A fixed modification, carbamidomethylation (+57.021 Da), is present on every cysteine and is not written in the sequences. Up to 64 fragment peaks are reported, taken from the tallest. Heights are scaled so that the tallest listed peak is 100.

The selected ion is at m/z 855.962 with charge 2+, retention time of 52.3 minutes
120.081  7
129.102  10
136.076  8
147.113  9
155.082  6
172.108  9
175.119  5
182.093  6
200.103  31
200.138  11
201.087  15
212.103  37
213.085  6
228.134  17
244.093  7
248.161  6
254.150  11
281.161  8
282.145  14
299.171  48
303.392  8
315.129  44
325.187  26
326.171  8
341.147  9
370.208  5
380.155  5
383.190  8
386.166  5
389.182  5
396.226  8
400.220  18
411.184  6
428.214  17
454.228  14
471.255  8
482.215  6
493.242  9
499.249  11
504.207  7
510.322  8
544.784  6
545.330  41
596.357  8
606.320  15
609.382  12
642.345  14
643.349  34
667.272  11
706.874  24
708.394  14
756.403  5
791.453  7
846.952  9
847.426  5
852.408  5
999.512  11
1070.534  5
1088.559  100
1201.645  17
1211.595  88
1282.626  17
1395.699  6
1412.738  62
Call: QAVPNLPNSSVENTLK
Confidence: strong, 90%
Mods: none; Chemical formula: C73H123N21O26; Monoisotopic mass: 1709.8948 Da; Matched intensity: 41%; Measured neutral mass: 1709.909 Da
Assignments: y10 1088.56, y13 1412.74, b3 299.17, b2 200.10, internal-PNL 325.19, y13++ 706.87, y11 1201.65, b6-NH3 606.32, b3-NH3 282.15, y1-H2O 129.10, b5-NH3 493.24, parent-H2O++ 846.95, a2 172.11, y1 147.11, b4 396.23, b3-H2O 281.16, b2-H2O 182.09, y10++ 544.78, y14++ 756.40, internal-PNSS 386.17
Further peaks fit a co-eluting peptide: AENLAPDYQYPSITK/2 at m/z 855.43, with b2 201.09, y2 248.16, b3 315.13, b4 428.21, b5 499.25, y5 545.33, y6 708.39, y8 999.51, y10 1211.60, y11 1282.63

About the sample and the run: Proteins were proteolysed with trypsin. Fragmentation used: HCD.